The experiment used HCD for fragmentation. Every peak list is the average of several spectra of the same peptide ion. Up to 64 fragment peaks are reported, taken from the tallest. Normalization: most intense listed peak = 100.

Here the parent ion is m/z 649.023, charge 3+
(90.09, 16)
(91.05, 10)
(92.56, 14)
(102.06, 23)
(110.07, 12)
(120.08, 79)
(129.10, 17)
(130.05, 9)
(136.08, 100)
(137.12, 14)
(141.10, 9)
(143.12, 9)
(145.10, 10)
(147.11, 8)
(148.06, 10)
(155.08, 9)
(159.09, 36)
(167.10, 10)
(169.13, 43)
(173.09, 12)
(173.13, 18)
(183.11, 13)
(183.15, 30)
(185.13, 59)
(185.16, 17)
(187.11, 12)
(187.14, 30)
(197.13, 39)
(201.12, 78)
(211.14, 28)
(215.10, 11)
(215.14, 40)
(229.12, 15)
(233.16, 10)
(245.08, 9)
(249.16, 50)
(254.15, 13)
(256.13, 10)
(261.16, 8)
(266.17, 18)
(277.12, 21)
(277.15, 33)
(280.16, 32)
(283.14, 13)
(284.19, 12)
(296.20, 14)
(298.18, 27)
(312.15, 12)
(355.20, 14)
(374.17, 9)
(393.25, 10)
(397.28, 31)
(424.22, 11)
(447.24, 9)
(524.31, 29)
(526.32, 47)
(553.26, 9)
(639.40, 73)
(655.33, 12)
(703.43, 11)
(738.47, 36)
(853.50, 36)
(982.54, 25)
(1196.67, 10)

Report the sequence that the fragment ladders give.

Converting the precursor at m/z 649.023 (3+) to neutral mass gives 1944.047 Da.

For the y series, read from the C-terminus and start from water plus a proton (19.018):
y1 185.13: +166.11 = R(+10.01)
y2 284.19: +99.06 = V
y3 397.28: +113.09 = L/I
y4 526.32: +129.04 = E
y5 639.40: +113.08 = L/I
y6 738.47: +99.07 = V
y7 853.50: +115.03 = D
y8 982.54: +129.04 = E
y10 1196.67: +214.13 = a gap (could be L/I + T, in either order)
Subtracting the last y ion from MH+: 748.38 = an unassigned stretch

b ions, from the N-terminus, starting at a proton (1.007):
b2 277.15: +276.14 = a gap (could be L/I + Y, in either order)
b3 424.22: +147.07 = F
b4 553.26: +129.04 = E

Joining the ladders at b 553.26 and y 1196.67: 196.13 = a gap (could be P + V, in either order)

The steps fix <gap 276.14>FE<gap 196.13><gap 214.13>EDVLELVR(+10.01), where a mass stands for residues that they leave open. Read L as L or I.

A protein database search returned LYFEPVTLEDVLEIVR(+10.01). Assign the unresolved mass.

276.14: LY, 276.147 by calculation
196.13: PV, 196.121 by calculation
214.13: TL, 214.132 by calculation
Total: 1944.048 Da calculated, 1944.047 Da from the precursor.

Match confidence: 99%
Fragment ions: 102.06 is imm E, 120.08 is imm F, 136.08 is imm Y, 169.13 is PV-CO internal, 173.13 is VT-CO internal, 183.11 is VT-H2O internal, 185.13 is y1+, 187.11 is DV-CO internal, 187.14 is TL-CO internal, 197.13 is PV internal, 201.12 is VT internal, 215.10 is DV internal, 215.14 is TL internal, 245.08 is ED internal, 249.16 is a2+, 277.12 is FE internal, 277.15 is b2+, 280.16 is PVT-H2O internal, 284.19 is y2+, 298.18 is PVT internal, 374.17 is FEP internal, 397.28 is y3+, 424.22 is b3+, 526.32 is y4+, 553.26 is b4+, 639.40 is y5+, 655.33 is PVTLED internal, 738.47 is y6+, 853.50 is y7+, 982.54 is y8+, 1196.67 is y10+